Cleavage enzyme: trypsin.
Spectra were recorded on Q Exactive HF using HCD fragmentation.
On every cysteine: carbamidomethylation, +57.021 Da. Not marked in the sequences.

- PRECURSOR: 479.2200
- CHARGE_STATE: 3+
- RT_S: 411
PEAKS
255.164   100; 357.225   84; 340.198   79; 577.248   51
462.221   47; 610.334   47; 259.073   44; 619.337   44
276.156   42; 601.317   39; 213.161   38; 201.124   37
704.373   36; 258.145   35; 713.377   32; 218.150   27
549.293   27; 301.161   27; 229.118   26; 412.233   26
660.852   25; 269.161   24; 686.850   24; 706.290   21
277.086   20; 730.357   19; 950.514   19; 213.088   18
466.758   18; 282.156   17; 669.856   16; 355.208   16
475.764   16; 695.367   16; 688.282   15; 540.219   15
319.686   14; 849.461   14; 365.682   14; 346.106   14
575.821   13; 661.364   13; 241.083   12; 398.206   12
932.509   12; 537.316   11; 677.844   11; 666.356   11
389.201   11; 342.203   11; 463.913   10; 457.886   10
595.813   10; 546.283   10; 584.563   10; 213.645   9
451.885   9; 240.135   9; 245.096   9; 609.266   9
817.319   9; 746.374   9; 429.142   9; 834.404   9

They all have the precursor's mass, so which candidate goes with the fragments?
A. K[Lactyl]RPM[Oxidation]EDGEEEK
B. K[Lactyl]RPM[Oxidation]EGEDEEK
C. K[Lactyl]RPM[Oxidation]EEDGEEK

Candidate C. Matches among the b and y ions: 8 for A, 8 for B and 10 for C.

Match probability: 0.90
Peak assignments: b2 at 357.225 | b2-NH3 at 340.198 | y5 at 577.248 | y4 at 462.221 | y2 at 276.156 | b4 at 601.317 | y2-H2O at 258.145 | b4 2+ at 301.161 | y6 at 706.290 | b5 at 730.357 | y6-H2O at 688.282 | y9 2+ at 540.219 | b5 2+ at 365.682 | b4-CH4SO at 537.316 | b5-CH4SO at 666.356 | precursor-CH4SO 3+ at 457.886 | y10-H2O 2+ at 609.266 | y7-H2O at 817.319